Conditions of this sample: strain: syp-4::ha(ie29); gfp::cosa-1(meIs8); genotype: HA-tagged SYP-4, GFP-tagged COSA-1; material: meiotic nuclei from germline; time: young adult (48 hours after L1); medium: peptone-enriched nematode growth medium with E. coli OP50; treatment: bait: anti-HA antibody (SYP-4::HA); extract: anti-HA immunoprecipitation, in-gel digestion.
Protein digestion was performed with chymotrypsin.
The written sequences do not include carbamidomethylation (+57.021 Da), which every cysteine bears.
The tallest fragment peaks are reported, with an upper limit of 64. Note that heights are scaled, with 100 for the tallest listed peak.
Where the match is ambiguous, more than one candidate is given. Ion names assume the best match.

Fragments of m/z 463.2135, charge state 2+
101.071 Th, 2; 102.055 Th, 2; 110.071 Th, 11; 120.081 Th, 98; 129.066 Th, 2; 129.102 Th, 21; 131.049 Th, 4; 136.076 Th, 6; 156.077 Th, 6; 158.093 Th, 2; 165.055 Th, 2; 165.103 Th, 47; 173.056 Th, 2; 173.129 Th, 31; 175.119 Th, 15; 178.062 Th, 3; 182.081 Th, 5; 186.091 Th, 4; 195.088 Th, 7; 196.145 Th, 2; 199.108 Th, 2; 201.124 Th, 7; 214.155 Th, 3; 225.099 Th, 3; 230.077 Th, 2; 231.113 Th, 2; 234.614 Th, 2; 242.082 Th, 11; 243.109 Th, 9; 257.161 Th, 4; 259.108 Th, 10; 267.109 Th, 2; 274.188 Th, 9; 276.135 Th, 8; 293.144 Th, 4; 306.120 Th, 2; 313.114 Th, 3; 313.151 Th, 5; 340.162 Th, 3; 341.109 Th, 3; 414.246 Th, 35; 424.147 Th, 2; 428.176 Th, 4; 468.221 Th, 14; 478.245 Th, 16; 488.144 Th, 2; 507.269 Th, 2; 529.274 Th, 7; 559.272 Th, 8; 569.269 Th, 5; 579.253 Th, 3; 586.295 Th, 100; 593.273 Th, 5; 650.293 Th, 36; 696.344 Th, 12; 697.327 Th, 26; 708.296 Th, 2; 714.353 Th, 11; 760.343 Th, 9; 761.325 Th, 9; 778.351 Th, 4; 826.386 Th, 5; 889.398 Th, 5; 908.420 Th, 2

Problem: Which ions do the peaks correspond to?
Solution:
- 175.119: y1
- 274.188: y2
- 478.245: y4
- 593.273: y5
- 650.293: y6
- 778.351: y7
- 276.135: b2
- 158.093: y1-NH3
- 257.161: y2-NH3
- 414.246: y4-CH4SO
- 231.113: y4-NH3++
- 529.274: y5-CH4SO
- 586.295: y6-CH4SO
- 714.353: y7-CH4SO
- 760.343: y7-H2O
- 761.325: y7-NH3
- 259.108: b2-NH3
- 230.077: GDG internal
- 101.071: Imm-Q
- 120.081: Imm-F

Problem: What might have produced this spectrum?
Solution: {"FQGDGM(ox)VR": "near certain, 99%"}

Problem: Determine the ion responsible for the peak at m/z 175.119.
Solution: That peak, m/z 175.119, is y1: the last residue (R), charge 1+.

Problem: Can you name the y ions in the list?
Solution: y1, y2, y4, y5, y6 and y7.